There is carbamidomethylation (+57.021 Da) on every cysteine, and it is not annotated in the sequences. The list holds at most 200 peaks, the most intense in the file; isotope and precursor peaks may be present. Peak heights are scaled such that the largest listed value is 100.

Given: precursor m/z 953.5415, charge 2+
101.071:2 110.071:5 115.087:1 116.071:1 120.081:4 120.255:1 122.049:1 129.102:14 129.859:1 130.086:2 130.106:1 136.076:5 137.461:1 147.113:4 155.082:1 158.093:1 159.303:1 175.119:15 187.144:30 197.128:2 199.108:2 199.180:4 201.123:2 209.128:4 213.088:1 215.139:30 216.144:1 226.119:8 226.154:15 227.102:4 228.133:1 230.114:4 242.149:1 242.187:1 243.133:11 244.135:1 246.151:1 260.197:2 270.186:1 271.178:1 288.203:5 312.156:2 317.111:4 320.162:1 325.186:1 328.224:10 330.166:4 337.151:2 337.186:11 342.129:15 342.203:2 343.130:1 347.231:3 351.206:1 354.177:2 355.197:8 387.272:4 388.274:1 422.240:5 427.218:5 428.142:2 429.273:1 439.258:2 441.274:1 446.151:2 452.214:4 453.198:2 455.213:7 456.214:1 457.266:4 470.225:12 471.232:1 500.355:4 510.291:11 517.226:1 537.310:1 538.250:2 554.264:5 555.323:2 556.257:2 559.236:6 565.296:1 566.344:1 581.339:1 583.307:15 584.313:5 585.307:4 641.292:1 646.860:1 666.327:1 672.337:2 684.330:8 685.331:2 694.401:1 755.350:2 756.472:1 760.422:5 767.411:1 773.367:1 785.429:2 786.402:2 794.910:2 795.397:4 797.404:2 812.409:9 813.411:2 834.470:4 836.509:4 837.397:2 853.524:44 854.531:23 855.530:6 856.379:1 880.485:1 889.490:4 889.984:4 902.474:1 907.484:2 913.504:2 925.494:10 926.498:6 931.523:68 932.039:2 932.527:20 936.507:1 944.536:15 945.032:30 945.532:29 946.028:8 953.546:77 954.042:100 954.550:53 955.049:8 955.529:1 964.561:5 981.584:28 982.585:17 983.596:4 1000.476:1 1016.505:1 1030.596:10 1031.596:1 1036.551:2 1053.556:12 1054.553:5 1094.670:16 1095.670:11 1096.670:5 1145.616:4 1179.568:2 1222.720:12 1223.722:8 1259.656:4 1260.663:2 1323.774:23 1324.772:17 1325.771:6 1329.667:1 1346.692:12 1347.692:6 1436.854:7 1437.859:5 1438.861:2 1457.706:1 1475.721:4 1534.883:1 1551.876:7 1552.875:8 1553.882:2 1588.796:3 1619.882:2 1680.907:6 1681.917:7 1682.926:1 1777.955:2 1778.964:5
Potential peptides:
1) KPEDITQIQPQQLVLR [99%]
Cleavages seen: 14 of 15 | Protein match: Integrin beta-1 (ITGB1, P05556) | Taxon: Homo sapiens | Order taken from the database: none
Ions assigned: 101.071 -> imm Q, 158.093 -> y1-17, 175.119 -> y1, 187.144 -> internal-IT-28, 197.128 -> internal-IT-18, 199.108 -> internal-PE-28, 209.128 -> b2-17, 215.139 -> internal-IT, 216.144 -> internal-IT+i, 226.119 -> internal-QP, 226.154 -> b2, 227.102 -> internal-PE, 230.114 -> internal-TQ, 242.149 -> internal-QI, 271.178 -> y2-17, 288.203 -> y2, 312.156 -> internal-DIT-18, 330.166 -> internal-DIT, 337.186 -> b3-18, 342.129 -> internal-PED, 343.130 -> internal-PED+i, 354.177 -> internal-QPQ, 355.197 -> b3, 387.272 -> y3, 388.274 -> y3+i, 452.214 -> b4-18, 453.198 -> b4-17, 455.213 -> internal-PEDI, 456.214 -> internal-PEDI+i, 470.225 -> b4, 471.232 -> b4+i, 500.355 -> y4, 556.257 -> internal-PEDIT, 565.296 -> b5-18, 583.307 -> b5, 584.313 -> b5+i, 756.472 -> y6, 795.397 -> b7-17, 812.409 -> b7, 813.411 -> b7+i, 836.509 -> y7-17, 853.524 -> y7, 854.531 -> y7+i, 855.530 -> y7+2i, 880.485 -> y15-18^2, 889.490 -> y15^2, 889.984 -> y15^2+i, 907.484 -> b8-18, 925.494 -> b8, 926.498 -> b8+i, 944.536 -> parent-18^2, 945.032 -> parent-17^2, 945.532 -> parent-17^2+i, 946.028 -> parent-17^2+2i, 953.546 -> parent^2, 954.042 -> parent^2+i, 954.550 -> parent^2+2i, 955.049 -> parent^2+3i, 964.561 -> y8-17, 981.584 -> y8, 982.585 -> y8+i, 983.596 -> y8+2i, 1053.556 -> b9, 1054.553 -> b9+i, 1094.670 -> y9, 1095.670 -> y9+i, 1096.670 -> y9+2i, 1222.720 -> y10, 1223.722 -> y10+i, 1323.774 -> y11, 1324.772 -> y11+i, 1325.771 -> y11+2i, 1436.854 -> y12, 1437.859 -> y12+i, 1438.861 -> y12+2i, 1551.876 -> y13, 1552.875 -> y13+i, 1553.882 -> y13+2i, 1680.907 -> y14, 1681.917 -> y14+i, 1682.926 -> y14+2i, 1777.955 -> y15

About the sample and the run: Derived from Homo sapiens. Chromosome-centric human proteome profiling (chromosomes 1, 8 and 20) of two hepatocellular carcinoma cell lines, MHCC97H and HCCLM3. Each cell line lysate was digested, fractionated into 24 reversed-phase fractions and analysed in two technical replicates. The sample: run type: fraction series; strain: MHCC97H; material: cells; health: hepatocellular carcinoma; method: Q Exactive, data-dependent LC-MS/MS. Fragmentation by HCD.